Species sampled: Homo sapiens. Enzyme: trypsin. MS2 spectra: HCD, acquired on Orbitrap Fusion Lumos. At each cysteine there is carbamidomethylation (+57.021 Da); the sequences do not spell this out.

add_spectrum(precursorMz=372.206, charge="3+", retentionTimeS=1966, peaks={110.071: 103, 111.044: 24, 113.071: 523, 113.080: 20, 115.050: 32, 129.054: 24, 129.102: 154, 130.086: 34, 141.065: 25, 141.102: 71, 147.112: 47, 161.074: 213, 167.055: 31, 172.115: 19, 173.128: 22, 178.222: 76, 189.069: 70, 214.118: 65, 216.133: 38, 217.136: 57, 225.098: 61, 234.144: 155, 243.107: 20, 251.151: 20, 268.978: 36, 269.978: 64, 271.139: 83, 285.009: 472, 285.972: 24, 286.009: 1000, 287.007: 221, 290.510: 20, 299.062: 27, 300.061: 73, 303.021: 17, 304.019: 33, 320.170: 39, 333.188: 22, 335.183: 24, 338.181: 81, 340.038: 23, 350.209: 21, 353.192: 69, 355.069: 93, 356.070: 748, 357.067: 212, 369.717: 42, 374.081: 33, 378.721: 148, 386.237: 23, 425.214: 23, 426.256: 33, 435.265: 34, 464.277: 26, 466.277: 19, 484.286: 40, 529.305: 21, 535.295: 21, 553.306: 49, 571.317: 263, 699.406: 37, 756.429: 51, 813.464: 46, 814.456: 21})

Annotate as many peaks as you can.
Imm-H 110.071 | y1-18 129.102 | y1-17 130.086 | y1 147.112 | a2 161.074 | b2 189.069 | y2-18 216.133 | y2 234.144 | y3-18 353.192 | y4-18 466.277 | y4 484.286 | y5-18 553.306 | y5 571.317 | y6 813.464

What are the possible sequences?
  GMLK(gg)SIHSK | 0.99

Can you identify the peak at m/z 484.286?
The identity of the m/z 484.286 peak is y4: the last 4 residues (IHSK), charge 1+.

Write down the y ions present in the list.
y1, y2, y4, y5 and y6.